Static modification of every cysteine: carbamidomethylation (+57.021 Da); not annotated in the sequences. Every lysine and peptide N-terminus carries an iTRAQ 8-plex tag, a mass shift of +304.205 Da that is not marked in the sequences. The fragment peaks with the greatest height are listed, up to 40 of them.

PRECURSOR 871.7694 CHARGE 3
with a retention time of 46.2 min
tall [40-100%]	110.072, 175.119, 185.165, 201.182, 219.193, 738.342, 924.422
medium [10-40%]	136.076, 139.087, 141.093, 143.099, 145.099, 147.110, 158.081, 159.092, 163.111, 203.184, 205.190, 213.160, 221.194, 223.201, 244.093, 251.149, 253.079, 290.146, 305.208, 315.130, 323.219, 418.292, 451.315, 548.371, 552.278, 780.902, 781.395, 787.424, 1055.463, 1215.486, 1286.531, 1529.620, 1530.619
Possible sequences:
#1 LHVSREEFEELCTELFDR, weak, 60%
Observed mass: 2612.286 Da
Assignments:
* 175.119 = y1
* 110.072 = immonium H
* 418.292 = b1
* 290.146 = y2
* 780.902 = b10(2+)

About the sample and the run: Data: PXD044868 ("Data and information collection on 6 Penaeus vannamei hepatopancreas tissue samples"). organism=Penaeus vannamei. The sample: material: hepatopancreas; treatment: white spot syndrome virus infection; time: 12 h post infection. Protein cleavage by trypsin. What were the spectra measured on? Q Exactive HF.